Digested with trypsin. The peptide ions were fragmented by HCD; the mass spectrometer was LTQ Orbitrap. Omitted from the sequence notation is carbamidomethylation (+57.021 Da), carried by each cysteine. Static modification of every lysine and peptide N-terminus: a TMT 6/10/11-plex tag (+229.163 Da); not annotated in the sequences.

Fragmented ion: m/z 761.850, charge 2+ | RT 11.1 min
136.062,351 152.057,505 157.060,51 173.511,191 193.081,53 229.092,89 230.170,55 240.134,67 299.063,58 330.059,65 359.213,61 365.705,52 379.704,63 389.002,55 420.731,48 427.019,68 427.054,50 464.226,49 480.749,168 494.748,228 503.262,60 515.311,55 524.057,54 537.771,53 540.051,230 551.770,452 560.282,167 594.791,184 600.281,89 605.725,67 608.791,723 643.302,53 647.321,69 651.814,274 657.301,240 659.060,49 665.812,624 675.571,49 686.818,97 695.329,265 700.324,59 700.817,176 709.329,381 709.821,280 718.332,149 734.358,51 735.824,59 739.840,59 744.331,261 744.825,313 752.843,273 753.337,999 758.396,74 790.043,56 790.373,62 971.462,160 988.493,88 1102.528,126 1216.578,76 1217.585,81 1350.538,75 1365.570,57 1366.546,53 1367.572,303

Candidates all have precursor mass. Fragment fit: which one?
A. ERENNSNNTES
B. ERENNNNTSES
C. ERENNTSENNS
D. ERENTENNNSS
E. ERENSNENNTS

It's D: ERENTENNNSS. Compare the matched b and y ions: 4 for A, 4 for B, 4 for C, 12 for D and 4 for E.

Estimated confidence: very high
Fragment matches: y2 193.081 | internal-NN 229.092 | tag ion 230.170 | b1 359.213 | b6^2+ 494.748 | b2 515.311 | b7^2+ 551.770 | b8-NH3^2+ 600.281 | b8^2+ 608.791 | b9-NH3^2+ 657.301 | b9^2+ 665.812 | b10-H2O^2+ 700.324 | b10-NH3^2+ 700.817 | b10^2+ 709.329 | prec-H2O^2+ 752.843 | prec-NH3^2+ 753.337 | b4 758.396 | b6-NH3 971.462 | b6 988.493 | b7 1102.528 | b8 1216.578 | b8 M+1 1217.585